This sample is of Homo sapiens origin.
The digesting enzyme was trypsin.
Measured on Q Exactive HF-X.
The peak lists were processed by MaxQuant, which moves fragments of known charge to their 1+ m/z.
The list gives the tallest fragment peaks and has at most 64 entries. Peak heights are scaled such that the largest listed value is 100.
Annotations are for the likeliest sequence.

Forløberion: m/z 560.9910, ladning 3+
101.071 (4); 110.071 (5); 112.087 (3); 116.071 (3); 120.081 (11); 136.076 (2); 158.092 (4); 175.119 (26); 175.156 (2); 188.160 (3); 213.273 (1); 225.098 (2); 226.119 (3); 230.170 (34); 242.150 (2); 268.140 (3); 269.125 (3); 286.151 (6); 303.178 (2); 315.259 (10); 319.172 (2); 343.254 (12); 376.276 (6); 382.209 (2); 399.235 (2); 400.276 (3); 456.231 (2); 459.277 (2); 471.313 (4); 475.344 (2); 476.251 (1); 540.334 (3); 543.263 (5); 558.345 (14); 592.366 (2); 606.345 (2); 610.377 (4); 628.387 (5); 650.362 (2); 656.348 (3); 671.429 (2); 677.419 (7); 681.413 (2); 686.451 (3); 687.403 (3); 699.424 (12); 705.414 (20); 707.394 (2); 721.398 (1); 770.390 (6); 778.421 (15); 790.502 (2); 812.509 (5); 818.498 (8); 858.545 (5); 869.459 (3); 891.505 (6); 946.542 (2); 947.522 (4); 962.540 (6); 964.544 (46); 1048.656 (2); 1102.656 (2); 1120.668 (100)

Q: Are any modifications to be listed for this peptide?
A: Yes, the peptide is modified: a TMT 6/10/11-plex tag on the N-terminus.

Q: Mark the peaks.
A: y1 175.119, y3 319.172, y4 456.231, y5 543.263, y6 656.348, y7 770.390, y8 869.459, b1 343.254, b4 628.387, b5 699.424, b6 812.509, y1-17 158.092, b4-18 610.377, b5-18 681.413, a1 315.259, a5 671.429, H immonium 110.071, R-17 immonium 112.087, whole tag 230.170

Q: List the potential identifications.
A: (tmt)-LPTSALVNLSHGSR
Posterior probability: 99%
Other candidates: none close